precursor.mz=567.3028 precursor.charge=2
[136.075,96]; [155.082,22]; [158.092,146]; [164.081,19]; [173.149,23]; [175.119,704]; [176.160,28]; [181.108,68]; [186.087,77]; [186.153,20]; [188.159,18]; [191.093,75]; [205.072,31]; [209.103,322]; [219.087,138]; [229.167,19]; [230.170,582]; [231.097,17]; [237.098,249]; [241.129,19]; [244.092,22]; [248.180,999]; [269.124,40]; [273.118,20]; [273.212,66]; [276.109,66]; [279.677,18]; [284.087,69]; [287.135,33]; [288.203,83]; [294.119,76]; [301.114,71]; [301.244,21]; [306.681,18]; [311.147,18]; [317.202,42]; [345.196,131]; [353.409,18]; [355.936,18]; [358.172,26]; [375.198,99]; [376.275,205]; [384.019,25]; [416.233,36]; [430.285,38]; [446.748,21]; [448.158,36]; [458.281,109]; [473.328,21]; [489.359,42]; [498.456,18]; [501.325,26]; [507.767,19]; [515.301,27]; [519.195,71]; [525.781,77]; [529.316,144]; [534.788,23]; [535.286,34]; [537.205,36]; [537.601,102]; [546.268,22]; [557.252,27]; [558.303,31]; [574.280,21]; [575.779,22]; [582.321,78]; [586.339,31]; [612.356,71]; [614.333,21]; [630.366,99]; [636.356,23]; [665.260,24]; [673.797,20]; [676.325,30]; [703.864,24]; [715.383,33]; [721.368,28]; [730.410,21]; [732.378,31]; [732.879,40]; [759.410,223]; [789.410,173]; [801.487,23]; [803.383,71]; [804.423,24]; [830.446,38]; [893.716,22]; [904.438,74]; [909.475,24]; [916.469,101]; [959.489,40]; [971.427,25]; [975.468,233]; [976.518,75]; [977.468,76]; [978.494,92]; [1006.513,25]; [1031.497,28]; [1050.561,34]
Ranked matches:
* [TMT6plex]-DLATEAER (confidence 99%)
Mods: a TMT 6/10/11-plex tag on the N-terminus
Chemical formula: C44[13C]4H81N12[15N]O18
Matched intensity: 36%
Cleavages seen: 7 of 7
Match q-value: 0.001
Protein: Ciliary rootlet coiled-coil protein 2 (CROCC2, H7BZ55)
Residues: 1585-1592
Measured neutral mass: 1132.591 Da
Residues the ladder does not order: none
Peak labels:
y1-NH3	158.092
y1	175.119
tag ion	230.170
y2-NH3	287.135
a1	317.202
b1	345.196
y3-NH3	358.172
y3	375.198
a2	430.285
b2	458.281
a3	501.325
b3	529.316
parent-H2O²⁺	558.303
b4-H2O	612.356
b4	630.366
y6	676.325
b5	759.410
y7	789.410
b6	830.446
b7	959.489

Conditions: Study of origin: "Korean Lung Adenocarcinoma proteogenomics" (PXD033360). Organism: Homo sapiens. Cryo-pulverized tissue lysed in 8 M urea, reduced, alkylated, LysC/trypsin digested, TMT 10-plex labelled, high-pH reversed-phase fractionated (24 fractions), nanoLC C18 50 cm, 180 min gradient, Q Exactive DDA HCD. Recorded for this sample: material: lung tissue; clinical group: never-smoker lung adenocarcinoma without EGFR or ALK alteration; extract: tryptic peptides, high-pH reversed-phase fraction, global proteome; fraction: 7. The digest was prepared with trypsin. Which instrument and fragmentation? Q Exactive and HCD.